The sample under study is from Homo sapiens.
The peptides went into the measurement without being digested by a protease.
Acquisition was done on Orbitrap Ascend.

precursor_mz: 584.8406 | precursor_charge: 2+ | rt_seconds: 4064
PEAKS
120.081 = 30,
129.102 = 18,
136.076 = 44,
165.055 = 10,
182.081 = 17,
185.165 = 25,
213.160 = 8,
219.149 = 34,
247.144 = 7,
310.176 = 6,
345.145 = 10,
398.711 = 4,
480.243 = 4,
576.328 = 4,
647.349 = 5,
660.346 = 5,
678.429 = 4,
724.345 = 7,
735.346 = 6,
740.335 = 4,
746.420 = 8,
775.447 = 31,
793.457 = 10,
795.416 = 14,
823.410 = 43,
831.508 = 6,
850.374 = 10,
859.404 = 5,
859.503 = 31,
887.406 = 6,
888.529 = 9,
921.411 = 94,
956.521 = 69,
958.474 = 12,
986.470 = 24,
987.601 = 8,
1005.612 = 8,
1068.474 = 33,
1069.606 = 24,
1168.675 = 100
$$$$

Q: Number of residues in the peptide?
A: Its length is 9 residues.

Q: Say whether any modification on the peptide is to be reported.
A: The answer is no.

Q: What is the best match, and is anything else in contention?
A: VLYDRVLKY
Confidence: confident, 99%

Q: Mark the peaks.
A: 136.076 is Y immonium, 182.081 is y(1), 185.165 is a(2), 213.160 is b(2), 310.176 is y(2), 576.328 is prec-NH3²⁺, 647.349 is b(5), 678.429 is y(5), 746.420 is b(6), 775.447 is y(6)-H2O, 793.457 is y(6), 831.508 is a(7), 859.503 is b(7), 956.521 is y(7), 987.601 is b(8), 1069.606 is y(8), 1168.675 is prec
Likely co-fragmented peptide: VFADRAYYY, charge 2, m/z 584.28; its peaks: 247.144 is b(2), 345.145 is y(2), 660.346 is b(6), 735.346 is y(5), 823.410 is b(7), 850.374 is y(6), 921.411 is y(7), 986.470 is b(8), 1068.474 is y(8)